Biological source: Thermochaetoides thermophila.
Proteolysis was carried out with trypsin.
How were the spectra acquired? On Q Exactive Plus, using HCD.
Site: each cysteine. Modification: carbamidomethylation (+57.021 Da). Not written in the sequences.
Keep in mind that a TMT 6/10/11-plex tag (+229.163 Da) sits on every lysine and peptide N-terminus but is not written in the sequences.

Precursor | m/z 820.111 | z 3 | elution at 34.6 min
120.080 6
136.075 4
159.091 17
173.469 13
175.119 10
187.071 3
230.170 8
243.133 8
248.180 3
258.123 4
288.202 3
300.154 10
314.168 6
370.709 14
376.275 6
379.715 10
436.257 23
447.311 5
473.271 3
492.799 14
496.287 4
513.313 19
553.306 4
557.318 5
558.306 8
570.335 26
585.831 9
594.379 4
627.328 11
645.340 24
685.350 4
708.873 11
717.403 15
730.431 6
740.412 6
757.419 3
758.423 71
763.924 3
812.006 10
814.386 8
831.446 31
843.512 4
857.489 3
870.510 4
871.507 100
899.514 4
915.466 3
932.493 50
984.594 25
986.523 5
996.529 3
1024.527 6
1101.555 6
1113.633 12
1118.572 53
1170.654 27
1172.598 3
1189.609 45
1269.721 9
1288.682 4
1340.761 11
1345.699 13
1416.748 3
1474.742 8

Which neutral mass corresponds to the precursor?
Using (m/z − 1.00728) × 3, the mass is 2457.311 Da.

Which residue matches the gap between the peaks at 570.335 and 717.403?
Gap of 147.068 observed, consistent with residue mass 147.068 for phenylalanine (F).

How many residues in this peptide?
Residues: 20.

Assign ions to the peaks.
- 120.080: imm F
- 159.091: imm W
- 175.119: y1
- 187.071: int(EG)
- 230.170: tag ion
- 243.133: int(IE)
- 258.123: int(AW)
- 288.202: y2
- 300.154: int(IEG)
- 496.287: y4-NH3
- 513.313: y4
- 553.306: y5-NH3
- 558.306: b3
- 570.335: y5
- 627.328: b4-H2O
- 645.340: b4
- 717.403: y6
- 730.431: a5
- 740.412: b5-H2O
- 758.423: b5
- 831.446: y7
- 843.512: a6
- 871.507: b6
- 915.466: y8-NH3
- 932.493: y8
- 984.594: b7
- 1101.555: y9-NH3
- 1113.633: b8
- 1118.572: y9
- 1170.654: b9
- 1189.609: y10
- 1269.721: b10
- 1288.682: y11
- 1340.761: b11
- 1345.699: y12
- 1474.742: y13

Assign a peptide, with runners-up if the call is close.
EAQSLLIEGVAWTNFGPQLR (99%)